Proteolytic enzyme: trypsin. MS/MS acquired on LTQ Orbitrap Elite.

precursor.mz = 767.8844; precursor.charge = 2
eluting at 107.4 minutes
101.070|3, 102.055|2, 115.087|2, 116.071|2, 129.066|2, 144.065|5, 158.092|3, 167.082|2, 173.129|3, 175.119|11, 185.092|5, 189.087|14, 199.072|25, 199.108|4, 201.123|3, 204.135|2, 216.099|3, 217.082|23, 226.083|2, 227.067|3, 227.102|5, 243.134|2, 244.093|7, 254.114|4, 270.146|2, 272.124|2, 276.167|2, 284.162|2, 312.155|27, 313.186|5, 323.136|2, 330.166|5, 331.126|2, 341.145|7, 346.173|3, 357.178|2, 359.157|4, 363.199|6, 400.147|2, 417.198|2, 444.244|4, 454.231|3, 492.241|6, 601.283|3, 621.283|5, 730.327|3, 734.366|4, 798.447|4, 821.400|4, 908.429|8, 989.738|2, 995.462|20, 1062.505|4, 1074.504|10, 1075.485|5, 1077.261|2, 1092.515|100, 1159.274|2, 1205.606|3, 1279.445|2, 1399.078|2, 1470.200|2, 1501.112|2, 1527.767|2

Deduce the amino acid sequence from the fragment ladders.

Given a precursor m/z of 767.8844 and a charge of 2+, the neutral mass equals 1533.754 Da.

Reading from the C-terminal end, the y series starts at water plus a proton (19.018):
y1 175.119: +156.101 = R
y2 276.167: +101.048 = T
y3 363.199: +87.032 = S
y4 492.241: +129.042 = E
y5 621.283: +129.042 = E
y6 734.366: +113.083 = L/I
y7 821.400: +87.034 = S
y8 908.429: +87.029 = S
y9 995.462: +87.033 = S
y10 1092.515: +97.053 = P
y11 1205.606: +113.091 = L/I
From the last y ion up to MH+: 329.16 = a stretch of undetermined residues

For the b series, read from the N-terminus and start from a proton (1.007):
b2 217.082: +216.075 = perhaps D + T, or E + S (order unknown)
b3 330.166: +113.084 = L/I

Result: [216.075]LLPSSSLEESTR, incomplete where a mass is shown. L stands for leucine or isoleucine, which have the same mass.

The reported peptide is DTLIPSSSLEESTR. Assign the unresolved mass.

DT accounts for the 216.075 gap (calc. 216.075).
The peptide's calculated mass is 1533.752 Da.

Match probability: 0.99
Peaks accounted for:
imm E: 102.06
y1-NH3: 158.09
int. PS-H2O: 167.08
int. SL-CO: 173.13
y1: 175.12
int. PS: 185.09
a2: 189.09
b2-H2O: 199.07
int. SL: 201.12
b2: 217.08
int. LE: 243.13
int. PSS-H2O: 254.11
int. PSS: 272.12
y2: 276.17
b3-H2O: 312.16
b3: 330.17
y3-NH3: 346.17
int. PSSS: 359.16
y3: 363.20
int. SSLE: 417.20
y4: 492.24
int. PSSSLE: 601.28
y5: 621.28
y6: 734.37
y7: 821.40
y8: 908.43
y9: 995.46
y10-H2O: 1074.50
y10-NH3: 1075.49
y10: 1092.52
y11: 1205.61